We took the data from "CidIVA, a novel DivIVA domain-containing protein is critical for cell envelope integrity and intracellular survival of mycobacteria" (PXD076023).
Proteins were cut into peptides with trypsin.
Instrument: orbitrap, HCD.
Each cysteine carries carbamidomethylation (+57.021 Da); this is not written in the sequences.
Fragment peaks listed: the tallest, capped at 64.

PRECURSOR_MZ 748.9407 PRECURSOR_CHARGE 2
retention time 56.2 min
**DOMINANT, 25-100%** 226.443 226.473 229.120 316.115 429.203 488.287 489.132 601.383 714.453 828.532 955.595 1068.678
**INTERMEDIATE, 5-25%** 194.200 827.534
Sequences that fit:
#1 LDEALQIILPMLK (99%)
Mass error: -1.0 ppm; Matched intensity: 61%; Bonds covered: 6 of 12; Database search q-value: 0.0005; Precursor neutral mass: 1495.867 Da
Assignments:
m/z 488.29: y4
m/z 714.45: y6
m/z 827.53: y7
m/z 955.60: y8
m/z 1068.68: y9
m/z 229.12: b2
m/z 429.20: b4
m/z 316.12: internal-DEA